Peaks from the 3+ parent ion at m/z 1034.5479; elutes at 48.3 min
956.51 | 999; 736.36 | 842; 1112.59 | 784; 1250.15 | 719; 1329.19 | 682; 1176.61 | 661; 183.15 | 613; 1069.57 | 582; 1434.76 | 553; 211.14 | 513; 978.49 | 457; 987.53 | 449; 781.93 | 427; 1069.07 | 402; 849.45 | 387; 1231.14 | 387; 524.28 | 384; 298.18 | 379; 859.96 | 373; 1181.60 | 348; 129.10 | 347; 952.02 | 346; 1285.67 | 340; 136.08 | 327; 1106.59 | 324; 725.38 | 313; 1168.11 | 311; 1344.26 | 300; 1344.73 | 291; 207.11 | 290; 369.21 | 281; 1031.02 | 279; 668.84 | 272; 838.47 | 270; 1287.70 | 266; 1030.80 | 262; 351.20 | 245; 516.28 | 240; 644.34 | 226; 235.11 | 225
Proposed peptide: YAPLSAFQSYAALGNLTNLKELPDYVSR
Probability correct: 90%
Chemical formula: C142H217N35O43; Calculated monoisotopic mass: 3100.5870 Da; Mass error: +11.3 ppm; Cleavages seen: 16 of 27; From protein: Alpha-2-macroglobulin domain protein (Amuc_1565, B2ULJ9); Protein positions: 203-230; Precursor neutral mass: 3100.622 Da; Stretches of unproven order: Y1-A2, P3-L4, A12-L13, G14-L16, T17-L19, P23-D24, Y25-R28
Peak annotations: 956.51 = y26^3+; 736.36 = y6; 1112.59 = y20^2+; 1250.15 = y22^2+; 1329.19 = y24^2+; 1176.61 = y21^2+; 183.15 = int. PL-28; 1069.57 = y19^2+ isotope; 1434.76 = y12; 211.14 = int. PL; 978.49 = y8; 987.53 = y18^2+; 1069.07 = y19^2+; 849.45 = y7; 524.28 = y4; 298.18 = int. PLS; 859.96 = y15^2+; 952.02 = y17^2+; 1285.67 = y23^2+; 136.08 = immonium Y; 1106.59 = y9; 1168.11 = y21-17^2+; 207.11 = a2; 369.21 = int. APLS; 516.28 = int. PLSAF; 644.34 = int. PLSAFQ; 235.11 = b2

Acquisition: Sample from Akkermansia muciniphila ATCC BAA-835. Sample details: strain: MucT (ATCC BAA-835); material: cells; medium: basal medium; treatment: vehicle control; time: 21 h. The peptides result from digestion with trypsin. MS/MS on Orbitrap Exploris 480, fragmentation by HCD.